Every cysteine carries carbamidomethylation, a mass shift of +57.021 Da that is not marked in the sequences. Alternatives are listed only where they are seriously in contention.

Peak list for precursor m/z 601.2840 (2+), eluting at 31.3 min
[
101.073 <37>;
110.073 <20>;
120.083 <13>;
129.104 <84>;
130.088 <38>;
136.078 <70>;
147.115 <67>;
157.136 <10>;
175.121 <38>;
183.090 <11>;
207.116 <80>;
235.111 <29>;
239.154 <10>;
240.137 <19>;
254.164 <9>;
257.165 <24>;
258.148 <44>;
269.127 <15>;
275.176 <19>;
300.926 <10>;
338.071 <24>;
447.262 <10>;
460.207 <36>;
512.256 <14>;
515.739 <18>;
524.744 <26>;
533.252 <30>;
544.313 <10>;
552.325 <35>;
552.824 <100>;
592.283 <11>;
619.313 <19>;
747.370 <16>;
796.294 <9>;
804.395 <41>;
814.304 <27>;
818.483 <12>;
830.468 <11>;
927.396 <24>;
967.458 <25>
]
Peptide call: SFYGGAGN(+0.98)AQTK - toss-up, 55%; alternatively SFYGGAGN(+0.98)ATQK - toss-up, 40%
Neutral mass: 1200.553 Da
Assigned peaks for the leading candidate: 101.07 = Q immonium | 120.08 = F immonium | 129.10 = y1-H2O | 130.09 = y1-NH3 | 136.08 = Y immonium | 147.12 = y1 | 207.12 = a2 | 235.11 = b2 | 447.26 = y4 | 592.28 = prec-H2O²⁺ | 619.31 = y6 | 747.37 = y8 | 804.40 = y9 | 967.46 = y10

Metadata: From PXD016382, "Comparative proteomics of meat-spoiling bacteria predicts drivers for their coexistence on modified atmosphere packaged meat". Sample details: material: bacterial cells; medium: meat simulation medium; time: exponential growth phase. Digestion enzyme: trypsin. The mass spectrometer used was Q Exactive HF-X, with HCD as the fragmentation method.